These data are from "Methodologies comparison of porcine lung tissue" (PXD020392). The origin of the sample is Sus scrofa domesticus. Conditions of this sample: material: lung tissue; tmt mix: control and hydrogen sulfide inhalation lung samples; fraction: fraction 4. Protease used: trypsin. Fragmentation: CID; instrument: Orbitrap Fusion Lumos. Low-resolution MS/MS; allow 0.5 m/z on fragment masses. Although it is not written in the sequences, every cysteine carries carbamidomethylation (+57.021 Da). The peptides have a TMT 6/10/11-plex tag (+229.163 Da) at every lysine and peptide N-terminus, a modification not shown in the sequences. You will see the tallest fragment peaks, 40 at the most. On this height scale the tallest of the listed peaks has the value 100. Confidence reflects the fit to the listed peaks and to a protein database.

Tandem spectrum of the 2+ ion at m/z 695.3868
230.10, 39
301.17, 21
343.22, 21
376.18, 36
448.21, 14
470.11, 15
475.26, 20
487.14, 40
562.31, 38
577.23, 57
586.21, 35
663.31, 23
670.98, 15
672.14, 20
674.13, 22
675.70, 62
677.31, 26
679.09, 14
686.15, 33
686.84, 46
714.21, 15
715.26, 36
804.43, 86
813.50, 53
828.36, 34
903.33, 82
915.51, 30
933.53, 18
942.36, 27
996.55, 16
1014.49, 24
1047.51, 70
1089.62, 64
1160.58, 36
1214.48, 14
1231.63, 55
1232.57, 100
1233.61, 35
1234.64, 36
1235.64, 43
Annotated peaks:
m/z 487.14: y5
m/z 586.21: y6
m/z 714.21: y7
m/z 813.50: y8
m/z 942.36: y9
m/z 1089.62: y10
m/z 301.17: b1
m/z 448.21: b2
m/z 577.23: b3
m/z 804.43: b5
m/z 903.33: b6
m/z 470.11: y5-NH3
m/z 686.15: precursor-H2O^2
Proposed sequence: AFEVQVPAGSR
Est. probability: 0.99
Modifications: only the fixed ones | Molecular formula: C59[13C]4H101N16[15N]O18 | Calculated monoisotopic mass: 1388.7615 Da | Mass error: -1.8 ppm | Backbone bonds with an ion: 6 of 10 | Stretches of unproven order: P7-R11